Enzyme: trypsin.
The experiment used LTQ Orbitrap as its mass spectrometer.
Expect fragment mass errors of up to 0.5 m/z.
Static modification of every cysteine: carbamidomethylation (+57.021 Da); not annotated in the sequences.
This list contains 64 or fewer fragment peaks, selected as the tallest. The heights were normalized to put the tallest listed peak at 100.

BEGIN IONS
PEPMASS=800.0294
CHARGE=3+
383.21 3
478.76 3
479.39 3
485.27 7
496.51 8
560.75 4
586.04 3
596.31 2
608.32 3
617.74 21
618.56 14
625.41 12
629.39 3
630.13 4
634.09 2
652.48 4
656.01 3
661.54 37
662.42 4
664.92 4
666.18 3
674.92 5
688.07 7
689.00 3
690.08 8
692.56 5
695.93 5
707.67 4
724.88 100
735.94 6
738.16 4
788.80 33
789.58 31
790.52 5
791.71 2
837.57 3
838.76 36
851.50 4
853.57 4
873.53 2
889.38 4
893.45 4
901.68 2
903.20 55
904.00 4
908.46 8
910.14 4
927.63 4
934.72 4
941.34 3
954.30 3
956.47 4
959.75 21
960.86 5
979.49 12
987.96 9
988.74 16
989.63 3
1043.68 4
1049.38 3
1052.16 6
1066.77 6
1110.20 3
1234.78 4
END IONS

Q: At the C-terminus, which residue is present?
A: That is arginine (R).

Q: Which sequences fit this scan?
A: AGS[Phospho]QGLEVALASPALDTHDYM[Oxidation]R
Certainty: very high

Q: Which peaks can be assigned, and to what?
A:
y11(2+)	661.54
y14(2+)	788.80
y16(2+)	903.20
y17(2+)	959.75
y18(2+)	987.96
b6-H3PO4	496.51
b7-H3PO4	625.41
b14-H3PO4(2+) or y10(2+)	617.74
y15(2+) or y6	838.76

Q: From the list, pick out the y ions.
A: y11, y14, y16, y17 and y18.

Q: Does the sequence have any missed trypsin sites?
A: No, none.

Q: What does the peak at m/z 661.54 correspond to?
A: m/z 661.54 is identified as y11(2+), representing the last 11 residues (SPALDTHDYMR), charge 2+.